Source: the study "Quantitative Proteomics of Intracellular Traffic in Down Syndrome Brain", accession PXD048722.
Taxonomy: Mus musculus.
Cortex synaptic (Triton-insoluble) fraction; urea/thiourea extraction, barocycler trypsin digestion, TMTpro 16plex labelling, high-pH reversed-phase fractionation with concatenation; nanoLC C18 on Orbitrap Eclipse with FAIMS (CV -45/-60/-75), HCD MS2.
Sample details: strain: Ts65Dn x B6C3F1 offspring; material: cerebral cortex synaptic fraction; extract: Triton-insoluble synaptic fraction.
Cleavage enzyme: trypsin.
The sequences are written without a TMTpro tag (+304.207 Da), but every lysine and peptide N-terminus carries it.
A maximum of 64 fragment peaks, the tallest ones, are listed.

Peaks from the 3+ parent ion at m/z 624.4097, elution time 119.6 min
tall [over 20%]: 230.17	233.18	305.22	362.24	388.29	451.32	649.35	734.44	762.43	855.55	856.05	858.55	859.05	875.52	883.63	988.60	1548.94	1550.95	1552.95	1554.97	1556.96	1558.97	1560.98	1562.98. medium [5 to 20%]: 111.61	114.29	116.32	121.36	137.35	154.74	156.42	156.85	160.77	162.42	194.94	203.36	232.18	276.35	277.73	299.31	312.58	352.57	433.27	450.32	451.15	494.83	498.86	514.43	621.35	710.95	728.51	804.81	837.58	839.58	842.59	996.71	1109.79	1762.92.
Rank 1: GASEIILKK [toss-up]; else GASEILLKK [toss-up]
The sequence fits with Ile and with Leu.
Annotation (top candidate): 451.32 [y1] | 883.63 [y2] | 996.71 [y3] | 498.86 [y3++] | 1109.79 [y4] | 362.24 [b1] | 433.27 [b2] | 649.35 [b4] | 762.43 [b5] | 875.52 [b6] | 988.60 [b7] | 710.95 [b8++] | 621.35 [a4] | 734.44 [a5] | 305.22 [whole tag]